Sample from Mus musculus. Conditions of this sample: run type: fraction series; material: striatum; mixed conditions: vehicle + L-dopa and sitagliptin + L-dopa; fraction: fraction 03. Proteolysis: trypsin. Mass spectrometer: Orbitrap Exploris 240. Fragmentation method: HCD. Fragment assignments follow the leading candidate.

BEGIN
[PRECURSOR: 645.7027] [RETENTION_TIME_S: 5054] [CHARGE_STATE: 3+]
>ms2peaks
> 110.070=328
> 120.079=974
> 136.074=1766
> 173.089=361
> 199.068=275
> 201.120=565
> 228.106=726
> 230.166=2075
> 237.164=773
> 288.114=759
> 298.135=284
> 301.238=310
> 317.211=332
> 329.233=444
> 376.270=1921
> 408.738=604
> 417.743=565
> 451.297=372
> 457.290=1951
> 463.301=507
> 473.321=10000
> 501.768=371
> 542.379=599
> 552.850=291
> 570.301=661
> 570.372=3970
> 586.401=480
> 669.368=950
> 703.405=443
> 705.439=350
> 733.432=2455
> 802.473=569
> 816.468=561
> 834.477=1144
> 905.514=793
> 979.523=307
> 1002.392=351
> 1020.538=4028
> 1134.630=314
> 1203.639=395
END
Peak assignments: Imm-Y (136.074), int. TA (173.089), int. IS (201.120), tag ion (230.166), y2^2 (237.164), int. TAD (288.114), a1 (301.238), b1 (329.233), y1 (376.270), b2 (457.290), y2 (473.321), a3 (542.379), b3 (570.372), y3 (586.401), a4 (705.439), b4 (733.432), y5 (802.473), b5-18 (816.468), b5 (834.477), b6 (905.514), b7 (1020.538)
Top candidate: [TMT6plex]-VQIYTADISEIPK[TMT6plex] - 0.99
Elemental formula: C83[13C]8H149N17[15N]2O26; Share of listed intensity explained: 80%; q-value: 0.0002; Residues whose order the peaks leave open: S9-E10